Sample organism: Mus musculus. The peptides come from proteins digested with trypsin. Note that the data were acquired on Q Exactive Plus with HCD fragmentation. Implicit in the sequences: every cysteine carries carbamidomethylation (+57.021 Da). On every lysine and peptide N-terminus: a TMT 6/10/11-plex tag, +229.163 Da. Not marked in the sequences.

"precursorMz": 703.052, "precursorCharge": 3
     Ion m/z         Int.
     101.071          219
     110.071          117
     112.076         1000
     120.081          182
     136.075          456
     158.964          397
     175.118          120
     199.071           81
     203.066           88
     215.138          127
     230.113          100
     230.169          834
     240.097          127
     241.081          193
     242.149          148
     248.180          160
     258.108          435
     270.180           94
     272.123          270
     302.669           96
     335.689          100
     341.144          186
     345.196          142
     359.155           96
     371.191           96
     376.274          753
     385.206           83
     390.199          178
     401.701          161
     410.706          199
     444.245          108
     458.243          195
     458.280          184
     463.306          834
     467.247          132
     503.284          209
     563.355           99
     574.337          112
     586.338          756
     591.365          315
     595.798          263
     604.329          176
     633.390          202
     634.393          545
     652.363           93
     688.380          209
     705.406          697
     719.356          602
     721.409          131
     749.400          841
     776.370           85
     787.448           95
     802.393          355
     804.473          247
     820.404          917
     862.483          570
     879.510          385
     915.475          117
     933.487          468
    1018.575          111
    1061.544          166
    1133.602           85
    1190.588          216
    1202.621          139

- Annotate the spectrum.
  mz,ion
101.071,imm Q
230.169,cleaved tag
371.191,int LQE
376.274,y1
390.199,b1
463.306,y2
503.284,b2
574.337,y3-NH3
591.365,y3
604.329,b3
688.380,y4-NH3
705.406,y4
719.356,b4
787.448,y5-NH3
802.393,b5-H2O
804.473,y5
820.404,b5
915.475,b6-H2O
933.487,b6
1061.544,b7
1190.588,b8

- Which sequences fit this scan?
  CITDTLQELVNQSK
Estimated confidence: confident

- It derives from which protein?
  Nuclear pore complex protein Nup155 (Nup155, Q99P88), residues 974 to 987.

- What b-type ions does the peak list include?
  b1, b2, b3, b4, b5, b6, b7 and b8.

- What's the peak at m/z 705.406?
  The signal at m/z 705.406 corresponds to y4, namely the last 4 residues (NQSK), charge 1+.